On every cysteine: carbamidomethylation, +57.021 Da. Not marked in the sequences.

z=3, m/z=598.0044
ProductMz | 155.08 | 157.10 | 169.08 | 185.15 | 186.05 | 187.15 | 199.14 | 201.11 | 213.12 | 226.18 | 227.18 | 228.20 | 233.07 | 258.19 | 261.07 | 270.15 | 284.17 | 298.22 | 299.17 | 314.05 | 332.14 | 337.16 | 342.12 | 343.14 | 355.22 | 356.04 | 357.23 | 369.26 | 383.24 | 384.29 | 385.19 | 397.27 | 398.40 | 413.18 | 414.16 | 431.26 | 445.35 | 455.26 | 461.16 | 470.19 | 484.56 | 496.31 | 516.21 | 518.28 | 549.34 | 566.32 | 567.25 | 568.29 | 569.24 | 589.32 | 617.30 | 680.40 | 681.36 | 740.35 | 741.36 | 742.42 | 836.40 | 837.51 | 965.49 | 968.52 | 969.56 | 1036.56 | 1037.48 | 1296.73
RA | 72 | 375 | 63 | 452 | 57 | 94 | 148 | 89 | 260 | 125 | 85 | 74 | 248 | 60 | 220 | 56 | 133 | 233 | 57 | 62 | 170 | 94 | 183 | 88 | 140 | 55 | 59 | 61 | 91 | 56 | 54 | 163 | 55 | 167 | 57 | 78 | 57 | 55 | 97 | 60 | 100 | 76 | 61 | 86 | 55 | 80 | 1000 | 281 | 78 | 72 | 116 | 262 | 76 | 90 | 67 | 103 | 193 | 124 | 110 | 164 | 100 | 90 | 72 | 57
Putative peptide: ALIVVPYAEGVIPDEAK[Label:13C(6)15N(2)] - secure
Modifications: a heavy SILAC label on K17
Formula: C77[13C]6H134N16[15N]2O25
Share of listed intensity explained: 55%
Protein's organism: Homo sapiens
Order not fixed by the main ion series: A1-L2, P6-Y7, G10-V11
Labelled peaks:
* 155.08 = y1
* 157.10 = a2
* 185.15 = b2
* 199.14 = b4(2+)
* 226.18 = y2
* 270.15 = a3
* 284.17 = y5(2+)
* 298.22 = b3
* 337.16 = y3-18
* 355.22 = y3
* 369.26 = a4
* 397.27 = b4
* 398.40 = b4+i
* 470.19 = y4
* 496.31 = b5
* 549.34 = y5-18
* 567.25 = y5
* 568.29 = y5+i
* 680.40 = y6
* 681.36 = y6+i
* 836.40 = y8
* 837.51 = y8+i
* 965.49 = y9
* 1036.56 = y10
* 1037.48 = y10+i
* 1296.73 = y12

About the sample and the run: The sample was prepared from Homo sapiens. Mass spectrometer used: Orbitrap Fusion. The fragment scans are low resolution (about ±0.5 m/z).